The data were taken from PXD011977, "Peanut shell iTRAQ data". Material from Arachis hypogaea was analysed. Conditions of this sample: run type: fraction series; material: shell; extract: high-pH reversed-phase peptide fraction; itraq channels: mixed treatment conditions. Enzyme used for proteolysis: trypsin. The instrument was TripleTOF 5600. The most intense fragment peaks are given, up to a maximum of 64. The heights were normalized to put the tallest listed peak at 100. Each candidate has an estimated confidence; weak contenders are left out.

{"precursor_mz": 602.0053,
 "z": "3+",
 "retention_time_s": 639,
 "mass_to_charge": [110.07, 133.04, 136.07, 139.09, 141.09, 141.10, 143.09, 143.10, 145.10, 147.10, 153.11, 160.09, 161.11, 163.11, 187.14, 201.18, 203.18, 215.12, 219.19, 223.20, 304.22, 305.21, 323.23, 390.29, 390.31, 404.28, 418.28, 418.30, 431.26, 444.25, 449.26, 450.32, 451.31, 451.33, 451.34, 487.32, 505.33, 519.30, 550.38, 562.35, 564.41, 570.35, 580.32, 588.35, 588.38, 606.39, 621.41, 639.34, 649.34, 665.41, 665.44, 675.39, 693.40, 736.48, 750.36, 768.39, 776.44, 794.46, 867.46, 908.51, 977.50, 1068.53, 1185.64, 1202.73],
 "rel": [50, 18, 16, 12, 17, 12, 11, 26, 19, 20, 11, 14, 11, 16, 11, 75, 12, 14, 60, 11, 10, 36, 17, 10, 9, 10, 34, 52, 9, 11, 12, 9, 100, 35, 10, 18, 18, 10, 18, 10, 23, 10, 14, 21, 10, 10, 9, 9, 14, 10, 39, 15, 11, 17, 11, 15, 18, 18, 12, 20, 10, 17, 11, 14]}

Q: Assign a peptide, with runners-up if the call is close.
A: (+304.21)-ISTSTNC(+57.02)ATIK(+304.21) - high, 99%

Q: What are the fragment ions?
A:
ion	m/z
C(cam) immonium	133.04
whole tag	305.21
b1	418.30
y1	451.31
b2-18	487.32
b2	505.33
y2	564.41
y3	665.44
b4-18	675.39
b4	693.40
y4	736.48
b5-18	776.44
b5	794.46
b6	908.51
b7	1068.53

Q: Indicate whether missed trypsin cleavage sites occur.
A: Missed cleavages: none.